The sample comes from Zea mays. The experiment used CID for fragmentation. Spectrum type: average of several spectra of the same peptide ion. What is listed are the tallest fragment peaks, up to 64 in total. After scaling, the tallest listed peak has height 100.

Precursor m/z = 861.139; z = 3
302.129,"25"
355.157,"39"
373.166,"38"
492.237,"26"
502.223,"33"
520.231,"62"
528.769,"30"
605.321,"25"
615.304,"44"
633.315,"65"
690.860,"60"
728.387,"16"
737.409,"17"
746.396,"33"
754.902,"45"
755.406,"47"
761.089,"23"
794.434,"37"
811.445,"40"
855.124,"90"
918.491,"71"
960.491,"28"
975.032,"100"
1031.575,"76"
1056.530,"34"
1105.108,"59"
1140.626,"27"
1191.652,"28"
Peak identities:
- b(3), 302.129
- b(4)-H2O, 355.157
- b(4), 373.166
- a(5), 492.237
- b(5)-H2O, 502.223
- b(5), 520.231
- y(9)²⁺, 528.769
- a(6), 605.321
- b(6)-H2O, 615.304
- b(6), 633.315
- y(12)²⁺, 690.860
- b(7)-H2O, 728.387
- b(7), 746.396
- y(13)²⁺, 754.902
- y(13)²⁺ iso1, 755.406
- y(21)³⁺, 794.434
- y(14)²⁺, 811.445
- prec-H2O³⁺, 855.124
- y(16)²⁺, 918.491
- b(9), 960.491
- y(17)²⁺, 975.032
- y(18)²⁺, 1031.575
- y(9), 1056.530
- y(19)²⁺, 1105.108
- y(20)²⁺, 1140.626
Rank 1: EATAFLLDVLKPNLPDHAFLQTK [probable]
PTMs: none | Theoretical neutral mass: 2580.3952 Da | Explained intensity: 94%